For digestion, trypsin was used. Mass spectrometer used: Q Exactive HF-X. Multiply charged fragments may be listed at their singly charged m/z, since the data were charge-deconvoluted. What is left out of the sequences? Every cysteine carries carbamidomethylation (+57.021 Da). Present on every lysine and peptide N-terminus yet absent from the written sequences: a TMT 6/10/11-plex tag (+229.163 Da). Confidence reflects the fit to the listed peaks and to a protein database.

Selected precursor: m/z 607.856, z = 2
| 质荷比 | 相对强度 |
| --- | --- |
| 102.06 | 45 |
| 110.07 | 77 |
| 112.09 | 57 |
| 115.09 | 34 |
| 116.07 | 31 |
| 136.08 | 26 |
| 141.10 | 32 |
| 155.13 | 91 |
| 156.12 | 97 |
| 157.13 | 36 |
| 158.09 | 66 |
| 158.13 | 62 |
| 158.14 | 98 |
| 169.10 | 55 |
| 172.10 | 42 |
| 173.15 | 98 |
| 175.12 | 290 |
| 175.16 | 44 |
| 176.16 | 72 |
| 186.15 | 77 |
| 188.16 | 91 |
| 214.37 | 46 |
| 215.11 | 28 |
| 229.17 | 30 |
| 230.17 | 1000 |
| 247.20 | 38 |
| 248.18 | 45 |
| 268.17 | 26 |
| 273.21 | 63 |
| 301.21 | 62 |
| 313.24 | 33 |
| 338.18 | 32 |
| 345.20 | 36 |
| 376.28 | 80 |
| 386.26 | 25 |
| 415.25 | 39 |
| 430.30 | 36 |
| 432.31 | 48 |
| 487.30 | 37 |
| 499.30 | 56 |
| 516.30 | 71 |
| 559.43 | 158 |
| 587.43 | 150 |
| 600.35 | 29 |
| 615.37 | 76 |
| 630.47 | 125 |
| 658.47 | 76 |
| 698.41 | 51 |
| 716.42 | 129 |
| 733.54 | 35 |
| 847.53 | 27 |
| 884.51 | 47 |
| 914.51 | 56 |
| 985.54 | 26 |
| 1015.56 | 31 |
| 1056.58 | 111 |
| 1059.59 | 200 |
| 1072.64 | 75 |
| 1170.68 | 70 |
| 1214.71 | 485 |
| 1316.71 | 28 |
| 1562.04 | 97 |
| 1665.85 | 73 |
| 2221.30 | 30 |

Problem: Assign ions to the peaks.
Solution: 175.12 is y1, 499.30 is y5, 600.35 is y6, 914.51 is y9, 301.21 is b1, 415.25 is b2, 516.30 is b3, 615.37 is b4, 716.42 is b5, 884.51 is b7, 158.09 is y1-NH3, 215.11 is y2-NH3, 698.41 is b5-H2O, 273.21 is a1, 1214.71 is precursor, 112.09 is immonium R-NH3, 230.17 is tag ion

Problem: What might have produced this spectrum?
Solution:
- ANTVTPAVGR, probability 99%

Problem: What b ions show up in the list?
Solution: b1, b2, b3, b4, b5 and b7.

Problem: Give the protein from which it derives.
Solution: Borealin (CDCA8, Q53HL2), residues 167 to 176.